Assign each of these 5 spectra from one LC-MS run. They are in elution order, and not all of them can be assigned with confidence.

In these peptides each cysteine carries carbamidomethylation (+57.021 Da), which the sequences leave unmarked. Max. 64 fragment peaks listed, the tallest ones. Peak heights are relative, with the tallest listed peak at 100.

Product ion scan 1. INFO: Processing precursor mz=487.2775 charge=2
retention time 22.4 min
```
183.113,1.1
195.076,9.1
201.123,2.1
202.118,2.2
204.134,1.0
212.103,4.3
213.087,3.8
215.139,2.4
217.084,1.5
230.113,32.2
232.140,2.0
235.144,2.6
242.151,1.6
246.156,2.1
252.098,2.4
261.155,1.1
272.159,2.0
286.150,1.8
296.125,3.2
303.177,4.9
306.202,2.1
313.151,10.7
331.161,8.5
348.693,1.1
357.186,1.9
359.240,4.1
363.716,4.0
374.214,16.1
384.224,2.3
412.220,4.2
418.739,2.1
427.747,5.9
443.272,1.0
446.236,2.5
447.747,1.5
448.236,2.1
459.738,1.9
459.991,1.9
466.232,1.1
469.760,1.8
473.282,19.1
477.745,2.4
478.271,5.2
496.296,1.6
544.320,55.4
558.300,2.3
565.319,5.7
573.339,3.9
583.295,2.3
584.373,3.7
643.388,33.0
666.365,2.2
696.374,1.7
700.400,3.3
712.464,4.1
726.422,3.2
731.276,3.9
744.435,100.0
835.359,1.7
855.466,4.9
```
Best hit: TQTVAVAAGR
How sure: 99%
Modifications: none
Calculated mass: 972.5352 Da
Protein: Interleukin-27 receptor subunit alpha (IL27RA, Q6UWB1)
Order not fixed by the main ion series: T1-Q2, G9-R10
Peak identities:
  183.113 int TV-18
  201.123 int TV
  202.118 a2
  212.103 b2-18
  213.087 b2-17
  230.113 b2
  232.140 y2
  242.151 int AVA
  272.159 int TVA
  286.150 y3-17
  303.177 y3
  313.151 b3-18
  331.161 b3
  357.186 y4-17
  363.716 y8-18^2
  374.214 y4
  412.220 b4-18
  427.747 y9-18^2
  473.282 y5
  478.271 precursor-18^2
  544.320 y6
  643.388 y7
  726.422 y8-18
  744.435 y8
  855.466 y9-17

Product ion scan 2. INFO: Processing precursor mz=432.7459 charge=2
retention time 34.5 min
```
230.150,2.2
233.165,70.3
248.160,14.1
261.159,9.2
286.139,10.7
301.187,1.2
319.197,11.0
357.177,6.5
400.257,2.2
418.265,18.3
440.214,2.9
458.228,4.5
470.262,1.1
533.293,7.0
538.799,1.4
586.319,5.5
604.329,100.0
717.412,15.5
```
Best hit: FIADVATK
How sure: 99%
Modifications: none
Calculated mass: 863.4753 Da
Protein: Adenosine deaminase 2 (ADA2, Q9NZK5)
Order not fixed by the main ion series: T7-K8
Peak identities:
  230.150 y2-18
  233.165 a2
  248.160 y2
  261.159 b2
  286.139 int ADV
  301.187 y3-18
  319.197 y3
  357.177 int ADVA
  400.257 y4-18
  418.265 y4
  533.293 y5
  586.319 y6-18
  604.329 y6
  717.412 y7

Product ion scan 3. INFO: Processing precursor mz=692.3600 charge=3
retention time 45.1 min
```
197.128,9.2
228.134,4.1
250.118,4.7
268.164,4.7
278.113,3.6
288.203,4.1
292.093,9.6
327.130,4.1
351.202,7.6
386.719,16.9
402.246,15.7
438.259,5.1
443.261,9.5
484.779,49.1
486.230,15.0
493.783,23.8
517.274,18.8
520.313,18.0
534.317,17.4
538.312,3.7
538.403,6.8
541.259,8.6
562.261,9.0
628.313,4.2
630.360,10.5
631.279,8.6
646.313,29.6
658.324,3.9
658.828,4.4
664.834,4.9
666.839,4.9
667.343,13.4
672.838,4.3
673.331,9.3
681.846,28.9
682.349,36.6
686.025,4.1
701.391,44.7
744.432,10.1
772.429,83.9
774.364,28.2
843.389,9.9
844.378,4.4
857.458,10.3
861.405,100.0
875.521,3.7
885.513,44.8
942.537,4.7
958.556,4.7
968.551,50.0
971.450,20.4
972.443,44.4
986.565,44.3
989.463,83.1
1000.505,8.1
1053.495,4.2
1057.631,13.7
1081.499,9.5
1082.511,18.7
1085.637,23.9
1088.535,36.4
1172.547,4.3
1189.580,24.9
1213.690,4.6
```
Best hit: RTLTGTAALTVQSQEDNLR isolated at M+1
How sure: 90%
Modifications: none
Calculated mass: 2073.0814 Da
Protein: Leukotriene A-4 hydrolase (LTA4H, P09960)
Order not fixed by the main ion series: R1-T6, L18-R19
Peak identities:
  228.134 b4-17^2
  288.203 y2
  351.202 b7^2
  386.719 b8^2
  402.246 y3
  443.261 b9^2
  484.779 b10-18^2
  486.230 y8-18^2
  493.783 b10^2
  517.274 y4
  534.317 b11-18^2
  628.313 y5-18
  630.360 b6
  646.313 y5
  686.025 precursor-18^3
  701.391 b7
  744.432 a8
  772.429 b8
  774.364 y6
  843.389 y7-18
  844.378 y7-17
  861.405 y7
  885.513 b9
  968.551 b10-18
  971.450 y8-18
  972.443 y8-17
  986.565 b10
  989.463 y8
  1057.631 a11
  1085.637 b11
  1088.535 y9
  1172.547 y10-17
  1189.580 y10
  1213.690 b12

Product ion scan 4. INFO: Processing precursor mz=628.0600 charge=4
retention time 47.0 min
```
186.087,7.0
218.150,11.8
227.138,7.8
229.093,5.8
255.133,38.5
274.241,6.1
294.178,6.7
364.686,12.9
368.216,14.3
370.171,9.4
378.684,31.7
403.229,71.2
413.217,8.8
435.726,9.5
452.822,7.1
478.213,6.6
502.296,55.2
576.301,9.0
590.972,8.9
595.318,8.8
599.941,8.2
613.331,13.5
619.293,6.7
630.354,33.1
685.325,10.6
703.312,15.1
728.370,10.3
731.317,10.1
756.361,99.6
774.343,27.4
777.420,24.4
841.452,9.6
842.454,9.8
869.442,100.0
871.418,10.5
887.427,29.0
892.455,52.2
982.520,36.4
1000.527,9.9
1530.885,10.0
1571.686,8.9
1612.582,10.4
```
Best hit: TSRPENAIIYNNNEDFQVGQAK isolated at M+1
How sure: 80%
Peak identities:
  186.087 int NA
  218.150 y2
  229.093 int NN
  370.171 b7-17^2
  378.684 b7^2
  403.229 y4
  502.296 y5
  613.331 y6-17
  630.354 y6
  685.325 b6
  728.370 a7
  756.361 b7
  777.420 y7
  841.452 a8
  842.454 a8+i
  869.442 b8
  892.455 y8
  982.520 b9

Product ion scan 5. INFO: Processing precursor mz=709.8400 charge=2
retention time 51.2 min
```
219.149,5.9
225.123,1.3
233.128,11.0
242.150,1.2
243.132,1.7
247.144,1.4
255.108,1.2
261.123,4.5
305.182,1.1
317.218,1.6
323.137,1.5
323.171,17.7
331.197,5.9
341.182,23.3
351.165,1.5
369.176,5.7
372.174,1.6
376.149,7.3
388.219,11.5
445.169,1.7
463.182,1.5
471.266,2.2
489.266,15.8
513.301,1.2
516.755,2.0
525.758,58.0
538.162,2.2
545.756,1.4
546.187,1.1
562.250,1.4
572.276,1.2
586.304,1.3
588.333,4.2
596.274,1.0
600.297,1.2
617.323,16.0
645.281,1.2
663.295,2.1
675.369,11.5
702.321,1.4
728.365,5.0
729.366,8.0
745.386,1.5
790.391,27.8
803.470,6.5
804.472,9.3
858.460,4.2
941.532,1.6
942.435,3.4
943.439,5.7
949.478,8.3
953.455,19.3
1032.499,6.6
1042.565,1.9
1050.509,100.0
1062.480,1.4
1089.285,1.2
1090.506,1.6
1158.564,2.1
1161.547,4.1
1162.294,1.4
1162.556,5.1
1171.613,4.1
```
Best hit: [Gln->pyro-Glu]-QGSIPYDSVTGPSK
How sure: 90%
Modifications: cyclisation to pyroglutamate on the N-terminus
Calculated mass: 1417.6725 Da
Protein: Sialate O-acetylesterase (SIAE, Q9HAT2)
Order not fixed by the main ion series: Q1-I4, P12-K14
Peak identities:
  233.128 int PY-28
  261.123 int PY
  331.197 y3
  341.182 a4
  351.165 b4-18
  369.176 b4
  376.149 int PYD
  388.219 y4
  463.182 int PYDS
  489.266 y5
  516.755 y10-18^2
  525.758 y10^2
  562.250 int PYDSV
  588.333 y6
  663.295 int PYDSVT
  675.369 y7
  790.391 y8
  953.455 y9
  1032.499 y10-18
  1050.509 y10

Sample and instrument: The sample comes from Homo sapiens. The protease here was trypsin. The method of fragmentation was HCD.